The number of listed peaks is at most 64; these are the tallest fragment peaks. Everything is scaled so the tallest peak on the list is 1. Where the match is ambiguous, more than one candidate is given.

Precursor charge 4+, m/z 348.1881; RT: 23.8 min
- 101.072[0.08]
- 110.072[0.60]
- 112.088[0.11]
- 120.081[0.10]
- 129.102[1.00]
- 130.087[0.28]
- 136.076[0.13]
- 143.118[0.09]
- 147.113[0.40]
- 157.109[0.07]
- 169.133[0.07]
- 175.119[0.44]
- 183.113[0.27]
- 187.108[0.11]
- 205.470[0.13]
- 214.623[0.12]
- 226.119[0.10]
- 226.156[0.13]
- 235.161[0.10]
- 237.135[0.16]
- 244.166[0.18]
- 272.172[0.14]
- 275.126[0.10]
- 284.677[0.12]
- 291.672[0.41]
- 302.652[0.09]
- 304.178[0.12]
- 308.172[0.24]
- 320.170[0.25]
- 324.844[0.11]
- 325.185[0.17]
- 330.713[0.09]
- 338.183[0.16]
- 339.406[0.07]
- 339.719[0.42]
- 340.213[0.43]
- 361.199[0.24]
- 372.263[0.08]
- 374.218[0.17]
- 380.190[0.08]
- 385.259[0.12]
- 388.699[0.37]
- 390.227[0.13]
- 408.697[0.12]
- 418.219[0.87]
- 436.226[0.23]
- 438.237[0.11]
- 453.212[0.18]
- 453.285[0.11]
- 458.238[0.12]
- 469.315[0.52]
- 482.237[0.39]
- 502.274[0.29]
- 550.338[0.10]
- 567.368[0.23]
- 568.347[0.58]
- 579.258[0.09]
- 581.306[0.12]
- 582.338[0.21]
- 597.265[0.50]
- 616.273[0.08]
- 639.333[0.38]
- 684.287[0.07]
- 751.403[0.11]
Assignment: RFGGPVHHQAQR 99%
Modifications: none | Error: +4.2 ppm | Backbone bonds with an ion: 9 of 11 | Source protein: ELAV-like protein 1 (ELAVL1, Q15717) | Location: 206-217 | Neutral mass: 1388.723 Da | Order not fixed by the main ion series: R1-F2, A10-Q11
Identified fragments: 101.07 (Imm-Q), 110.07 (Imm-H), 112.09 (Imm-R-NH3), 120.08 (Imm-F), 157.11 (y(1)-H2O), 175.12 (y(1)), 304.18 (b(2)), 320.17 (y(5)^2), 324.84 (y(8)^3), 361.20 (b(3)), 374.22 (y(3)), 380.19 (y(6)-NH3^2), 388.70 (y(6)^2), 390.23 (a(4)), 418.22 (b(4)), 438.24 (y(7)^2), 502.27 (y(4)), 639.33 (y(5)), 751.40 (b(7))

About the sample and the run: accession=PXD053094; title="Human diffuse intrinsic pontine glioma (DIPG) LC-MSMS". Origin (species): Homo sapiens. Sample conditions: material: anti-Flag immunoprecipitate from whole-cell lysate; extract: Flag affinity pull-down, SDS-PAGE gel bands. Proteins were proteolysed with trypsin. The mass spectrometer used was Q Exactive HF, with HCD as the fragmentation method.